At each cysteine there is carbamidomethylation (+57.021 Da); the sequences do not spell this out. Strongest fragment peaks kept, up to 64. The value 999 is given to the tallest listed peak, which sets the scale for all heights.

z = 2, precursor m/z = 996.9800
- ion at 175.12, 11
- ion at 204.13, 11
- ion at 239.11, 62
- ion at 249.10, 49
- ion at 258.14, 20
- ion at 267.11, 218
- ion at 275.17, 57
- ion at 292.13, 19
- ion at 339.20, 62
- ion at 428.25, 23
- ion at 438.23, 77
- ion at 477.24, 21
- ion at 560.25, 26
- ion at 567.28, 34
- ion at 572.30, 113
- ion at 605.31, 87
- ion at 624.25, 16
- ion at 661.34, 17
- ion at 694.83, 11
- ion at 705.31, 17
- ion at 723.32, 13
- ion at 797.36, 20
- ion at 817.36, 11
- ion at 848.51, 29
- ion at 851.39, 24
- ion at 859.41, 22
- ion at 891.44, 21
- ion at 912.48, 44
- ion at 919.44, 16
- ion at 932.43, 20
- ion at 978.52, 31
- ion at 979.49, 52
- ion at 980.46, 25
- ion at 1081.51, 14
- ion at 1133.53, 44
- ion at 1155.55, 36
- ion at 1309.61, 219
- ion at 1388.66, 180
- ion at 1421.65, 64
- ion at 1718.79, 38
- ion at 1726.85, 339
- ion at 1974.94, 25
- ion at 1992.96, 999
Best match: HEPLQPSAHHSAEPAEAGK, 0.90
Mods: none
Formula: C85H129N27O29
Calculated mass: 1991.9450 Da
Precursor error: +0.2 ppm
Bonds covered: 8 of 18
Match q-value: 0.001
Source protein: Methyl-CpG-binding protein 2 (Mecp2, Q9Z2D6)
Location: 43-61
Species: Mus musculus
Residues the ladder does not order: H1-E2, P3-L4, P6-A8, S11-E13, P14-E16, G18-K19
Fragment annotation: 1992.96 is parent, 1726.85 is y_17, 267.11 is b_2, 1388.66 is y_14, 572.30 is y_6, 605.31 is b_5, 1421.65 is b_13, 239.11 is a_2, 339.20 is PLQ internal, 275.17 is y_3, 249.10 is b_2-H2O, 1133.53 is y_11, 1718.79 is b_16, 980.46 is b_9-NH3, 851.39 is b_16-NH3++, 859.41 is y_9, 477.24 is b_4, 258.14 is y_3-NH3, 919.44 is y_18-H2O++, 204.13 is y_2, 694.83 is y_14++

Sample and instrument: The material is from Mus musculus. Sample details: strain: NOD; material: pancreatic islets. Protease used: trypsin. The spectra were recorded on timsTOF. Processing: isotope clusters collapsed and converted to charge 1; other peaks left as measured.